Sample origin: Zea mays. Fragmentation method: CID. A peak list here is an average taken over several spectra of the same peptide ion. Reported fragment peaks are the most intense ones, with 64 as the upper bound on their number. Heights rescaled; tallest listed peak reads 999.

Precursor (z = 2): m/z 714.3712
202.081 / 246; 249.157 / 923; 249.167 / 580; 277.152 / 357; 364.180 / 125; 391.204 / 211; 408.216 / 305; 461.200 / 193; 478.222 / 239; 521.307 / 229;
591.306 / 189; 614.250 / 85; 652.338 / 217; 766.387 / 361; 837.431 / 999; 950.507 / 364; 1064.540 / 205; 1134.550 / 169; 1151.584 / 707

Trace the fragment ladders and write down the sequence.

The precursor has m/z 714.3712 and charge 2+, which gives a neutral mass of 1426.728 Da.

Stepping through the y ions from the C-terminus, beginning from water plus a proton (19.018):
y ion 408.216: +389.198 = a gap of unknown composition
y ion 521.307: +113.091 = L/I
y ion 652.338: +131.031 = M
y ion 766.387: +114.049 = N
y ion 837.431: +71.044 = A
y ion 950.507: +113.076 = L/I
y ion 1064.540: +114.033 = N
y ion 1151.584: +87.044 = S
The last y ion falls 276.15 short of MH+, which corresponds to possibly L/I + Y (order not shown)

b series (read from the N-terminus; start 1.007, a proton):
b2 277.152: +276.145 = possibly L/I + Y (order not shown)
b3 364.180: +87.028 = S
b4 478.222: +114.042 = N
b5 591.306: +113.084 = L/I
b ion 1134.550: +543.244 = a gap of unknown composition
Subtracting water and the last b ion from MH+: 275.17 = possibly F + K (order not shown)

Across the two ladders, b 1134.550 to the complement of y 408.216: 114.02 = N

Putting the steps together: <gap 276.145>SNLANMLN<gap 275.17>. This is not a full sequence. Any L could be I.

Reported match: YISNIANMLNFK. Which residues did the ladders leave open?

276.145 = YI (calculated 276.147)
275.17 = FK (calculated 275.163)
Its calculated mass is 1426.728 Da, and the precursor gives 1426.728.

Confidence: 99%
Fragment assignments: 202.08 is int(SN) | 249.16 is a_2 | 277.15 is b_2 | 364.18 is b_3 | 391.20 is y_3-NH3 | 408.22 is y_3 | 461.20 is b_4-NH3 | 478.22 is b_4 | 521.31 is y_4 | 591.31 is b_5 | 652.34 is y_5 | 766.39 is y_6 | 837.43 is y_7 | 950.51 is y_8 | 1064.54 is y_9 | 1134.55 is b_10 | 1151.58 is y_10